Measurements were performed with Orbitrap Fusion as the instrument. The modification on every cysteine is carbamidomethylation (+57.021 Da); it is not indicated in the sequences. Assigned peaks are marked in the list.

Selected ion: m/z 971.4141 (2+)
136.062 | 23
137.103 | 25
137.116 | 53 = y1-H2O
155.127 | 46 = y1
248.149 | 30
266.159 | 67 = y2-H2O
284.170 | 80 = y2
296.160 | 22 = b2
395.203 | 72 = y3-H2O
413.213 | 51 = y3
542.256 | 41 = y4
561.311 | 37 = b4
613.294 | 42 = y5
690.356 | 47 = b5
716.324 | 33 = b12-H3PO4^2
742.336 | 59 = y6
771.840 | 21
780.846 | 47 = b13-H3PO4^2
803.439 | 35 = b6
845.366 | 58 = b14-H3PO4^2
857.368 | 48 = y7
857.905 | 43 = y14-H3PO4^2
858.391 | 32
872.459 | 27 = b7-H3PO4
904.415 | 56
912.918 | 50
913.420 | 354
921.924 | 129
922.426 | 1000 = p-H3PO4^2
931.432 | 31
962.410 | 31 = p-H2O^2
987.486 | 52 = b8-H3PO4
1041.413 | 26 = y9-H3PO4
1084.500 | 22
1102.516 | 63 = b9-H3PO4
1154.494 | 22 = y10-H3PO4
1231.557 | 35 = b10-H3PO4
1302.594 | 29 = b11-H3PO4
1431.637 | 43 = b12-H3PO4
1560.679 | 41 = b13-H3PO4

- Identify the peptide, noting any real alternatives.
  #1 ER[Label:13C(6)15N(4)]EK[Label:13C(6)15N(2)]EIS[Phospho]DDEAEEEK[Label:13C(6)15N(2)]	99%

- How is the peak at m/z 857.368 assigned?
  Identity of m/z 857.368: y7 - the last 7 residues (DEAEEEK), charge 1+.

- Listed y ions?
  y1, y2, y3, y4, y5, y6 and y7.

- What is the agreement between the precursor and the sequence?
  theoretical_mz=971.4122; error=+2.0 ppm.